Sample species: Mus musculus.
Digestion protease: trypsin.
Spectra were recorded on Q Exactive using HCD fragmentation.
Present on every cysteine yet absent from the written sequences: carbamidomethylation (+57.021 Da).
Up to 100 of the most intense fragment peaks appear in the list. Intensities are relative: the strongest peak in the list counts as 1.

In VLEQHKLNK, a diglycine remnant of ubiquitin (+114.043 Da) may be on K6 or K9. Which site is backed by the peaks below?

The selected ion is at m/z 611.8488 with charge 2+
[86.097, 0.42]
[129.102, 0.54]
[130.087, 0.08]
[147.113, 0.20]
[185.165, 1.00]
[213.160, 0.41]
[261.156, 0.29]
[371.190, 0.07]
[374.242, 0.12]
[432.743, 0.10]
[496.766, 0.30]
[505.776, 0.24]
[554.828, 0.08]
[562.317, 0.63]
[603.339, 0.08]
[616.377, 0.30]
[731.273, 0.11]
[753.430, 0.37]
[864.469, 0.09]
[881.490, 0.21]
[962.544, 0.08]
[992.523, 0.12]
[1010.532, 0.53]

Placement on K6 fits y1 at 147.113 and y3 at 374.242; placement on K9 does not. The position is K6, as in VLEQHK[+114.0429]LNK.

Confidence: 99%
Fragment ions: 147.113 y1 | 261.156 y2 | 374.242 y3 | 616.377 y4 | 753.430 y5 | 881.490 y6 | 1010.532 y7 | 505.776 y7^2 | 562.317 y8^2 | 213.160 b2 | 962.544 b7 | 129.102 y1-H2O | 130.087 y1-NH3 | 864.469 y6-NH3 | 432.743 y6-NH3^2 | 992.523 y7-H2O | 496.766 y7-H2O^2 | 185.165 a2 | 603.339 precursor-NH3^2 | 371.190 int. LEQ | 86.097 immonium L/I